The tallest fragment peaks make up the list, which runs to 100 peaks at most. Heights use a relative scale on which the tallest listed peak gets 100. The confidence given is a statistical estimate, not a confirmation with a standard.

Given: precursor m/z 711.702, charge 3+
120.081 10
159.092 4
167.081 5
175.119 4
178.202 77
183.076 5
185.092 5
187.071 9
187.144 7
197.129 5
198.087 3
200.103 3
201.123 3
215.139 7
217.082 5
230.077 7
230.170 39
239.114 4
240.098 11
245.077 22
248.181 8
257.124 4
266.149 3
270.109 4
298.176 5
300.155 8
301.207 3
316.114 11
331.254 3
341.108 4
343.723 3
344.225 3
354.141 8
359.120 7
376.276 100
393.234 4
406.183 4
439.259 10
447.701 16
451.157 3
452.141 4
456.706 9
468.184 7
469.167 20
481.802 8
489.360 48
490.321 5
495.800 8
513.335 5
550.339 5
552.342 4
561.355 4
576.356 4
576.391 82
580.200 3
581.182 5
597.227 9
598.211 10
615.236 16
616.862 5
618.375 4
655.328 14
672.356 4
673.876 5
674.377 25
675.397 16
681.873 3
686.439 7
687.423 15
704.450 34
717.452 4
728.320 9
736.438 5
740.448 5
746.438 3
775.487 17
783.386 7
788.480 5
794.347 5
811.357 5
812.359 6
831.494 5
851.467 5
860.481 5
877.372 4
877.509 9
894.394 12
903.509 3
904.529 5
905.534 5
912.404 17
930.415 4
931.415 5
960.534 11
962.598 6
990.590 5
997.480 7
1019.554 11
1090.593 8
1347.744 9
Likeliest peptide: QQNDELTTLADEAQSLK[+229.1629]
Reliability: 99%
Modifications: a TMT 6/10/11-plex tag on K17; Molecular formula: C86[13C]4H150N23[15N]O35; Calculated mass: 2132.0800 Da; Intensity explained: 57%; Bonds covered: 12 of 16; Protein: Protein Hook homolog 3 (Hook3, Q8BUK6); Species: Mus musculus
Annotated peaks: 376.276 is y1+; 489.360 is y2+; 576.391 is y3+; 704.450 is y4+; 775.487 is y5+; 904.529 is y6+; 1019.554 is y7+; 1090.593 is y8+; 257.124 is b2+; 615.236 is b5+; 728.320 is b6+; 930.415 is b8+; 686.439 is y4-H2O+; 687.423 is y4-NH3+; 343.723 is y4-H2O++; 239.114 is b2-H2O+; 240.098 is b2-NH3+; 354.141 is b3-NH3+; 468.184 is b4-H2O+; 469.167 is b4-NH3+; 597.227 is b5-H2O+; 598.211 is b5-NH3+; 811.357 is b7-H2O+; 912.404 is b8-H2O+; 187.071 is int AD; 187.144 is int LT-CO; 197.129 is int LT-H2O; 200.103 is int AQ; 201.123 is int SL; 215.139 is int LT; 217.082 is int DE-CO; 230.077 is int ND; 245.077 is int DE; 300.155 is int LAD; 316.114 is int ADE; 341.108 is int NDE-H2O; 359.120 is int NDE; 230.170 is whole tag; 905.534 is y6+ iso1

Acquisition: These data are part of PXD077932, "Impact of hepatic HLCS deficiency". Derived from Mus musculus. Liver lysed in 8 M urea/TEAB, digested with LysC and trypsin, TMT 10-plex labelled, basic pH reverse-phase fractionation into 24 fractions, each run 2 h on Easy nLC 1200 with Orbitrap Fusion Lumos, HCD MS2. Sample details: run type: fraction series; material: liver; genotype: Hlcs floxed; time: 24 h fasted; tmt mix: eGFP-injected control and iCre-injected Hlcs liver knockout; fraction: 10. The protein sample was treated with trypsin for digestion. The instrument in this experiment was Orbitrap Fusion Lumos; ions were fragmented by HCD.